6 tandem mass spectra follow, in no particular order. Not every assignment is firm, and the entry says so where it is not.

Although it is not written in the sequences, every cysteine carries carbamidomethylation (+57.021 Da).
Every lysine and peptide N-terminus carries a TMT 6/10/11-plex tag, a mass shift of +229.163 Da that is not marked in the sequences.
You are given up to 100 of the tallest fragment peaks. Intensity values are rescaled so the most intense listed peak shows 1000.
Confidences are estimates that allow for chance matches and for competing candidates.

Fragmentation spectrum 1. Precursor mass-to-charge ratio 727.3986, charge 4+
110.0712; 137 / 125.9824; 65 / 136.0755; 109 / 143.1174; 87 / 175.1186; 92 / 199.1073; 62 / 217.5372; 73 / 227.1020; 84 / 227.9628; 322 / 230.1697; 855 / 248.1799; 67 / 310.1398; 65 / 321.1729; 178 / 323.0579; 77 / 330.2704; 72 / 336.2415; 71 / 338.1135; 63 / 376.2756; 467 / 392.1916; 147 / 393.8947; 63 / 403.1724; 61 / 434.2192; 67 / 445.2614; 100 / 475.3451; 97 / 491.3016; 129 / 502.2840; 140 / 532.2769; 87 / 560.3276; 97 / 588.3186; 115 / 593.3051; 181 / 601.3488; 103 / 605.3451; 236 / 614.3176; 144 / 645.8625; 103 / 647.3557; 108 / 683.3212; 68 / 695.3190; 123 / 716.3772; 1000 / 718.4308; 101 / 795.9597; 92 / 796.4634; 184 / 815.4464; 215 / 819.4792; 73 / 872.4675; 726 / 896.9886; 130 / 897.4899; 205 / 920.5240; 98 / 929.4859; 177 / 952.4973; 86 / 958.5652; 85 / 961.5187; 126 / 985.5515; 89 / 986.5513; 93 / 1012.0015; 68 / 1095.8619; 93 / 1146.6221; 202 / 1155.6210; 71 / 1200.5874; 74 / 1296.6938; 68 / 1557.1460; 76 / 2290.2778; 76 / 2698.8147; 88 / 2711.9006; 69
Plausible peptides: {"NTGVDVGLQSDSKPETTLNDK as its M+1 isotope": "98%"}
Mods: only the fixed ones; Calculated mass: 2904.5649 Da; Protein: Eukaryotic translation initiation factor 4G1, isoform B (eIF4G1, A8DZ29); Taxon: Drosophila melanogaster; Order not shown by the fragments: N1-T2, S10-D11, S12-K13, P14-E15
Labelled peaks:
* 716.3772 = b5
* 230.1697 = cleaved tag
* 872.4675 = b7
* 376.2756 = y1
* 605.3451 = y3
* 815.4464 = b6
* 897.4899 = y12++ iso1
* 1146.6221 = y8
* 796.4634 = y10++ iso1
* 502.2840 = b3
* 896.9886 = y12++
* 491.3016 = y2
* 588.3186 = y3-NH3
* 647.3557 = internal-SDSK
* 601.3488 = b4
* 718.4308 = y4
* 445.2614 = b2
* 920.5240 = y6
* 560.3276 = internal-DSK
* 986.5513 = b8 iso1
* 795.9597 = y10++
* 985.5515 = b8
* 952.4973 = y13-NH3++
* 227.1020 = internal-PE
* 819.4792 = y5
* 199.1073 = internal-PE-CO

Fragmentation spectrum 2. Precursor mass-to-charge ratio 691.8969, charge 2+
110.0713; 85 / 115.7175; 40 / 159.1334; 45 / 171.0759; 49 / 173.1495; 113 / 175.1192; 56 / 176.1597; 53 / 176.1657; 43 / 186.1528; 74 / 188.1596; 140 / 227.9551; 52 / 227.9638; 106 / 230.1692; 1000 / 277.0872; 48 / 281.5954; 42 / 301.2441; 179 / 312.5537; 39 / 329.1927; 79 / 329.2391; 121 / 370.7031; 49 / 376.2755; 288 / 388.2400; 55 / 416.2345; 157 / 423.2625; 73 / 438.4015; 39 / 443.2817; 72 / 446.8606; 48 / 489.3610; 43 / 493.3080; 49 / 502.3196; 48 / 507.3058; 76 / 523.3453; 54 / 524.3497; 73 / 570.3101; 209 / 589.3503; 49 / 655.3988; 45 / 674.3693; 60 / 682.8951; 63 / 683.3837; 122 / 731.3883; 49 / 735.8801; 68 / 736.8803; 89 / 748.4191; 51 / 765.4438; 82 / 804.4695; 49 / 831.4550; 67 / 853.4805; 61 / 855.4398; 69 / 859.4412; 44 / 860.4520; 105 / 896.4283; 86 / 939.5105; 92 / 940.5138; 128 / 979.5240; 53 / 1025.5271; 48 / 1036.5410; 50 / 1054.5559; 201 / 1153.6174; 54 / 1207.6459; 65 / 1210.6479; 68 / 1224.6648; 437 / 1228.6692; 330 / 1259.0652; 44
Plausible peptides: {"VNSSGGQFK as its M+1 isotope": "99%"}
Mods: only the fixed ones; Calculated mass: 1380.7767 Da; Protein: Muscle-specific protein 20 (Mp20, P14318); Taxon: Drosophila melanogaster; Order not shown by the fragments: none
Labelled peaks:
* 230.1692 = cleaved tag
* 376.2755 = y1
* 301.2441 = a1
* 940.5138 = y7 iso1
* 329.2391 = b1
* 860.4520 = b7 iso1
* 939.5105 = y7
* 765.4438 = y5
* 524.3497 = y2 iso1
* 443.2817 = b2
* 831.4550 = a7
* 674.3693 = b5
* 523.3453 = y2
* 748.4191 = y5-NH3
* 731.3883 = b6
* 502.3196 = a3
* 859.4412 = b7

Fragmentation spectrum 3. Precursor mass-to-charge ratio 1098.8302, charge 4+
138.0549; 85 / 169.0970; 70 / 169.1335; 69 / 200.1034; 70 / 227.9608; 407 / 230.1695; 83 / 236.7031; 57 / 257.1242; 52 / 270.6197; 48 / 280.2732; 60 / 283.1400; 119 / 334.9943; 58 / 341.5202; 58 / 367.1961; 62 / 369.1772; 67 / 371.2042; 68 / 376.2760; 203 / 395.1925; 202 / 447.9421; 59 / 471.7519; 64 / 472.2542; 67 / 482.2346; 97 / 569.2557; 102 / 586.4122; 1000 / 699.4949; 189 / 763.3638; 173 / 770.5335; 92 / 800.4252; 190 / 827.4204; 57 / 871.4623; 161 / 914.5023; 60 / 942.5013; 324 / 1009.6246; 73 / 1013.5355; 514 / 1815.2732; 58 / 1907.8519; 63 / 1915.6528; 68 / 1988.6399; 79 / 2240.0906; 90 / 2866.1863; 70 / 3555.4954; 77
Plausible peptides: {"QGWGAAAAAPVEDQAGPSQPPAEPAAEPGQAQVQQALPLK as its M+2 isotope": "55%", "other": "45%"}
Labelled peaks:
* 586.4122 = y3
* 1013.5355 = b9
* 942.5013 = b8
* 376.2760 = y1
* 395.1925 = internal-PPAE
* 800.4252 = b6
* 699.4949 = y4
* 871.4623 = b7
* 283.1400 = internal-PGQ
* 569.2557 = internal-PVEDQ
* 482.2346 = internal-PGQAQ
* 770.5335 = y5
* 230.1695 = cleaved tag
* 1009.6246 = y7-NH3
* 200.1034 = internal-QA
* 169.0970 = internal-AP
* 369.1772 = internal-AEPA
* 914.5023 = a8
* 257.1242 = internal-QQ

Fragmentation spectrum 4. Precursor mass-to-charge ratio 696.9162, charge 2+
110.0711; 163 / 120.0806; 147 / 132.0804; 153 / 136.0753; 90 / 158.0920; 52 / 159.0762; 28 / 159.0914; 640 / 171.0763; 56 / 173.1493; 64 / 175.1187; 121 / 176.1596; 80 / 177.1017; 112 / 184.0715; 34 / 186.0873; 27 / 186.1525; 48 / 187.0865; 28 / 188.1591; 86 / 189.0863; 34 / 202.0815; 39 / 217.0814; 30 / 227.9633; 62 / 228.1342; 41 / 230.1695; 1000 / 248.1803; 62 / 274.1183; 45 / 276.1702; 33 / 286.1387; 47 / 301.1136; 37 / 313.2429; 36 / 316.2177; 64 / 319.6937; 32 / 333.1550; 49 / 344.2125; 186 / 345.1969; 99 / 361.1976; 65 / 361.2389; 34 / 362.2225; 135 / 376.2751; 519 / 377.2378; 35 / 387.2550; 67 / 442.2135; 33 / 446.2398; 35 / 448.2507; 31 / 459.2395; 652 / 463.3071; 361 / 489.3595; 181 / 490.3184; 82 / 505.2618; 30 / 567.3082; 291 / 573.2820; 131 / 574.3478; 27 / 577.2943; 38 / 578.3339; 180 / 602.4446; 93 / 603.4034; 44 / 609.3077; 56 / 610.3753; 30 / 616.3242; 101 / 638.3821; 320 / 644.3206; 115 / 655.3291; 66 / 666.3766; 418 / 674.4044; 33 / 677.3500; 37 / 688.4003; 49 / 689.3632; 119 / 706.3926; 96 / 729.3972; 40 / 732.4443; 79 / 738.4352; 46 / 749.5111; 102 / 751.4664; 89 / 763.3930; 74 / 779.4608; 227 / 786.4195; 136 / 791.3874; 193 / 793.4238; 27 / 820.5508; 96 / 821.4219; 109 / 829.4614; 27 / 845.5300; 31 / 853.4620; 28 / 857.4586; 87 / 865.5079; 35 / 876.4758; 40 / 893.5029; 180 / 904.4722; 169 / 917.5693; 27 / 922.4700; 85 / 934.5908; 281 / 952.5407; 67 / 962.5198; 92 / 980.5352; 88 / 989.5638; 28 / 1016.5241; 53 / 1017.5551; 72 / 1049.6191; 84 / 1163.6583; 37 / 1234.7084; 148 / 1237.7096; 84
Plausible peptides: {"NN(+0.98)NAFLLK": "99%"}
Mods: deamidation on N2; Calculated mass: 1391.8178 Da; Precursor mass error: +0.0 ppm; Order not shown by the fragments: none
Labelled peaks:
* 230.1695 = cleaved tag
* 459.2395 = b2
* 376.2751 = y1
* 934.5908 = y6
* 791.3874 = b5
* 344.2125 = b1
* 489.3595 = y2
* 904.4722 = b6
* 120.0806 = F immonium
* 573.2820 = b3
* 644.3206 = b4
* 749.5111 = y4
* 616.3242 = a4
* 820.5508 = y5
* 602.4446 = y3
* 1049.6191 = y7
* 763.3930 = a5
* 1017.5551 = b7
* 316.2177 = a1
* 333.1550 = internal-NAF
* 688.4003 = parent-NH3++
* 876.4758 = a6
* 301.1136 = internal-N(+0.98)NA
* 446.2398 = internal-NAFL
* 442.2135 = b2-NH3
* 989.5638 = a7
* 917.5693 = y6-NH3

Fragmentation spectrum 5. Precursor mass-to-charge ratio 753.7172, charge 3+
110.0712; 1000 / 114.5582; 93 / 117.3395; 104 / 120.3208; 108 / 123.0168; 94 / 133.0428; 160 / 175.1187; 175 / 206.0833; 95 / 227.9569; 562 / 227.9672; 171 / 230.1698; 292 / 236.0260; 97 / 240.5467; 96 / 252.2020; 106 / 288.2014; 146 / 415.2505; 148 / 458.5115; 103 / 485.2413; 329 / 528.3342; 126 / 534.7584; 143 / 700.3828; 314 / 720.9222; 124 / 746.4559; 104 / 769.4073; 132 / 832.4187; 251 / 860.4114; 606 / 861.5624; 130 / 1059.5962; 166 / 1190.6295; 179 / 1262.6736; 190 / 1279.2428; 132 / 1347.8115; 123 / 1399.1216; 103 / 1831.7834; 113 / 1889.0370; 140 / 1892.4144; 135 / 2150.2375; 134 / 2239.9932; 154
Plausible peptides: {"ANIGDCHAMGQQPLTFLR as its M+1 isotope": "99%"}
Mods: only the fixed ones; Calculated mass: 2257.1299 Da; Protein: alanine transaminase (Alat, Q9VYD9); Taxon: Drosophila melanogaster; Order not shown by the fragments: A1-N2, G4-D5, H7-A8, G10-Q12, P13-F16
Labelled peaks:
* 110.0712 = H immonium
* 860.4114 = b6
* 700.3828 = b5
* 230.1698 = cleaved tag
* 832.4187 = a6
* 1190.6295 = y10
* 175.1187 = y1
* 1059.5962 = y9
* 133.0428 = C(cam) immonium
* 415.2505 = b2
* 288.2014 = y2
* 534.7584 = b8++
* 528.3342 = b3
* 746.4559 = y6

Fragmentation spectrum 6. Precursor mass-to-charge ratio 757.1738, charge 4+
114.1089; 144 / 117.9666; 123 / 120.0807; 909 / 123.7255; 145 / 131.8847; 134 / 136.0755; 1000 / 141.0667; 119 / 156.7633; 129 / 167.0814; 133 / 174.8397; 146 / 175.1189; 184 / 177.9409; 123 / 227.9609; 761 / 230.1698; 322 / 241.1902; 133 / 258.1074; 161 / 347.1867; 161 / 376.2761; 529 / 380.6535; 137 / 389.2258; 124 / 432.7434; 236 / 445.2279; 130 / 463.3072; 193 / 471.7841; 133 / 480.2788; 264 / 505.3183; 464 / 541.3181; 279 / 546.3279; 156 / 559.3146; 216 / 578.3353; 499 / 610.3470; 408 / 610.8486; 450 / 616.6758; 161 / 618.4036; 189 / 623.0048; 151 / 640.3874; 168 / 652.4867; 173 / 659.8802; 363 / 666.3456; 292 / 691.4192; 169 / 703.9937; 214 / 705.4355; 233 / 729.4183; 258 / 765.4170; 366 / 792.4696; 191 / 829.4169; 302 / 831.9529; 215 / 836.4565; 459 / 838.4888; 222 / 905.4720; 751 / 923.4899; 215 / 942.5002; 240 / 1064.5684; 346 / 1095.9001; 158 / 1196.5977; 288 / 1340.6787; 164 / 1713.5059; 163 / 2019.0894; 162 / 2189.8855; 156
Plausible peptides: {"VPDVHSLLEVVEDPSLVQFIDSK as its M+2 isotope": "98%"}
Mods: only the fixed ones; Calculated mass: 3022.6632 Da; Protein: Pericentrin-like protein, isoform F (Plp, Q400N2); Taxon: Drosophila melanogaster; Order not shown by the fragments: V1-D3, L7-E9, V11-S15, L16-Q18
Labelled peaks:
* 120.0807 = F immonium
* 376.2761 = y1
* 578.3353 = y3
* 610.8486 = b9++ iso1
* 610.3470 = b9++
* 659.8802 = b10++
* 230.1698 = cleaved tag
* 541.3181 = b3
* 480.2788 = b7-H2O++
* 432.7434 = b6++
* 838.4888 = y5
* 923.4899 = b15++
* 463.3072 = y2
* 691.4192 = y4
* 640.3874 = b4
* 389.2258 = b5++

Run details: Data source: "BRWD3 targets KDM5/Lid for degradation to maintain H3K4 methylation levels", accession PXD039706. The biological material was derived from Drosophila melanogaster. The sample: material: embryos; time: 18-24 h after egg laying; extract: anti-HA immunoprecipitation; mixed conditions: BRWD3-HA IP and Oregon-R control IP, 3 replicates each. The proteins were cleaved with trypsin. Instrument: Orbitrap Fusion, HCD.